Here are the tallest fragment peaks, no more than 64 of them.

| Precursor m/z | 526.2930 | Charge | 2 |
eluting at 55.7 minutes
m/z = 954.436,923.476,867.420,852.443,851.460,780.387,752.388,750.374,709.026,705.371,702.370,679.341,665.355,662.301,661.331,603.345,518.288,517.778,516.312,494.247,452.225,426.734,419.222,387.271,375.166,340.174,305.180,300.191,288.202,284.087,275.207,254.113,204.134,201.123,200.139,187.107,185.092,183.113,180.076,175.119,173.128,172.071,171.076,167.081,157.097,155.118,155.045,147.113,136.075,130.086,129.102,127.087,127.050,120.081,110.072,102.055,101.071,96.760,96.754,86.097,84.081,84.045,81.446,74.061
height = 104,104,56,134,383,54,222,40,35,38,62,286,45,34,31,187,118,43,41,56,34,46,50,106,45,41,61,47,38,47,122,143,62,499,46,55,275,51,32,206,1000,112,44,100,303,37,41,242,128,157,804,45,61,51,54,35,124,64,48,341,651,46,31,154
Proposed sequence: TVVSFGGEKK, 0.99
Molecular formula: C47H78N12O15
Calculated mass: 1050.5710 Da
Precursor mass error: +0.5 ppm
Matched intensity: 53%
Cleavages seen: 6 of 9
Neutral mass: 1050.571 Da
Annotated peaks:
| m/z | ion |
|---|---|
| 147.11 | y1 |
| 275.21 | y2 |
| 518.29 | y5 |
| 665.36 | y6 |
| 752.39 | y7 |
| 851.46 | y8 |
| 201.12 | b2 |
| 300.19 | b3 |
| 129.10 | y1-H2O |
| 130.09 | y1-NH3 |
| 183.11 | b2-H2O |
| 74.06 | a1 |
| 173.13 | a2 |
| 517.78 | precursor-NH3(2+) |
| 84.05 | Imm-E-H2O |
| 84.08 | Imm-K-NH3 |
| 102.06 | Imm-E |
| 120.08 | Imm-F |
Likely also present: GNEM[Oxidation]SEVLR (2+, m/z 525.75): b2 172.07, y1 175.12, y2 288.20, y3 387.27, y4 516.31, y5 603.35, y6 750.37

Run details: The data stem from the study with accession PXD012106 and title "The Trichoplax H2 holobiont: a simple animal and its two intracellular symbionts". Species of origin: Trichoplax sp. H2. Metaproteomics of whole Trichoplax H2 animals hosting two intracellular bacterial symbionts. Pooled samples of 10 or 30 individuals were analysed to characterise symbiont physiology. No experimental contrast between conditions is designed. Conditions of this sample: material: whole animals. Enzymatic digestion was performed using trypsin. Peptides were fragmented with HCD and the spectra were recorded on Q Exactive.